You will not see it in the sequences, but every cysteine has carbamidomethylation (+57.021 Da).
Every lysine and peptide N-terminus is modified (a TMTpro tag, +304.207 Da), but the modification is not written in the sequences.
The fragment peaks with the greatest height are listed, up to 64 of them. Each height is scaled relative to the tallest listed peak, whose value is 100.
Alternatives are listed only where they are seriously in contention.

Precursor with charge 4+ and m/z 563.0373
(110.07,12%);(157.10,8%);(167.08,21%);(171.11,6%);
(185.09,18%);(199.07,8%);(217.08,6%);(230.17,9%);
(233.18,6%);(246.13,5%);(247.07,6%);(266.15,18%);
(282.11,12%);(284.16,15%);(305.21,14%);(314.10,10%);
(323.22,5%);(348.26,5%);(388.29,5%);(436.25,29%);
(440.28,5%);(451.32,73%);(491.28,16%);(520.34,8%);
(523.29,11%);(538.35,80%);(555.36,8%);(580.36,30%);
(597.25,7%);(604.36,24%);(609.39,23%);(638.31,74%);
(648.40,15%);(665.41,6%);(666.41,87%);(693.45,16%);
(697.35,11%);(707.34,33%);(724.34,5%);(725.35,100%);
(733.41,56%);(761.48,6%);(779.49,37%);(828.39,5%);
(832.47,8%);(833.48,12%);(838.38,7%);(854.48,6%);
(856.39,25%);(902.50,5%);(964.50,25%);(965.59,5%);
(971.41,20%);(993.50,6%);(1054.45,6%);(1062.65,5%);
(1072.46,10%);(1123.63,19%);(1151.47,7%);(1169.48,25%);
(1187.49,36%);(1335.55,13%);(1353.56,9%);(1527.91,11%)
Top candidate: MSDSMDTDPSVLGASK
Estimated confidence: 99%
Mods: only the fixed ones | Elemental formula: C81[13C]14H159N19[15N]4O34S2 | Share of listed intensity explained: 71% | Bonds covered: 14 of 15 | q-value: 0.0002 | From protein: Ras-related protein Rab-3B (Rab3b, Q63941) | Position in protein: 187-202 | Measured neutral mass: 2248.120 Da
Fragment matches: b(4) 725.35, y(4) 666.41, y(2) 538.35, b(3) 638.31, y(1) 451.32, y(5) 779.49, b(8) 1187.49, b(4)-H2O 707.34, b(1) 436.25, b(5) 856.39, b(8)-H2O 1169.48, y(3) 609.39, PS-H2O internal 167.08, b(6) 971.41, PSV-H2O internal 266.15, PS internal 185.09, y(4)-H2O 648.40, PSV internal 284.16, intact tag 305.21, b(2) 523.29, a(4) 697.35, b(7) 1072.46, b(10)-H2O 1353.56, DT-H2O internal 199.07, PS-CO internal 157.10, y(2)-H2O 520.34, b(5)-H2O 838.38, DT internal 217.08, LG internal 171.11, MD internal 247.07, b(7)-H2O 1054.45, y(5)-H2O 761.48, a(5) 828.39, y(8) 1062.65, y(7) 965.59

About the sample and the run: The origin of the sample is Rattus norvegicus. Conditions of this sample: material: hippocampus; time: aged (70 weeks old at start); tmt mix: ethanol gavage and water gavage rats; fraction: 20. Protease for the digest: trypsin. The experiment used Q Exactive HF as its mass spectrometer.